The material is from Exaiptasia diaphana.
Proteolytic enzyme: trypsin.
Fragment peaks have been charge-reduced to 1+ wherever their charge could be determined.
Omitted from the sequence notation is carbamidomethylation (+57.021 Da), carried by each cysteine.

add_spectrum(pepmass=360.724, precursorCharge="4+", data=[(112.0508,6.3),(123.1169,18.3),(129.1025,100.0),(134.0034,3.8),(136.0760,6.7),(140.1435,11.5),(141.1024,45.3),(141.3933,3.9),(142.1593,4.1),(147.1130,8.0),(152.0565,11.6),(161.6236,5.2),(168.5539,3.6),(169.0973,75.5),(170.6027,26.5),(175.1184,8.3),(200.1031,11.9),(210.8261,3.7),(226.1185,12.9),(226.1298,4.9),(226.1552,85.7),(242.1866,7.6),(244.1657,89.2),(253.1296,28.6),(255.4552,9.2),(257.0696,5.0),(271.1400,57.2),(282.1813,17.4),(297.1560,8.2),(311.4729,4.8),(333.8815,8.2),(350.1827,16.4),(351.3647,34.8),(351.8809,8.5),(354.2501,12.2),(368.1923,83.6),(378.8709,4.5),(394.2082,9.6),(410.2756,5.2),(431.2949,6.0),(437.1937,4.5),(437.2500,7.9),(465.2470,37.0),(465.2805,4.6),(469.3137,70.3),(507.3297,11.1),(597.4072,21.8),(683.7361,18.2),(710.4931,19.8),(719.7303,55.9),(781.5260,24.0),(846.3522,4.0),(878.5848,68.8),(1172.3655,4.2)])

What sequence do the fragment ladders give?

The precursor at m/z 360.724, charge 4+, has a neutral mass of 1438.867 Da.

y ions, from the C-terminus, starting at water plus a proton (19.018):
y1 147.1130: +128.0952 = K
y2 244.1657: +97.0527 = P
y4 469.3137: +225.1480 = a mass that would fit K + P
y5 597.4072: +128.0935 = K
y6 710.4931: +113.0859 = L/I
y7 781.5260: +71.0329 = A
y8 878.5848: +97.0588 = P
Whole peptide (MH+) minus the last y ion: 561.29 = an unresolved gap

The b ladder begins at 1.007 (a proton) and is read from the N-terminus:
b2 200.1031: +199.0958 = a mass that would fit A + Q
b3 271.1400: +71.0369 = A
b4 368.1923: +97.0523 = P
b5 465.2470: +97.0547 = P

From b 465.2470, y 878.5848 and the neutral mass: 97.05 = P

Sequence with mass gaps: <gap 199.0958>APPPPALK<gap 225.1480>PK. I and L are not distinguished.

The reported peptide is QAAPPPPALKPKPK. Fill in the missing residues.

Gap 199.0958 -> QA (199.096)
Gap 225.1480 -> PK (225.148)
Calculated mass 1438.866 Da; observed 1438.867 Da.

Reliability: 0.99
Fragment ions: y1-H2O (129.10) | internal-AP-CO (141.10) | y1 (147.11) | internal-AP (169.10) | b2 (200.10) | y2-H2O (226.16) | internal-LK (242.19) | y2 (244.17) | b3-H2O (253.13) | b3 (271.14) | internal-PAL (282.18) | b4-H2O (350.18) | y3-H2O (354.25) | b4 (368.19) | internal-PALK (410.28) | a5 (437.25) | b5 (465.25) | y4 (469.31) | internal-PPALK (507.33) | y5 (597.41) | y6 (710.49) | y7 (781.53) | y8 (878.58)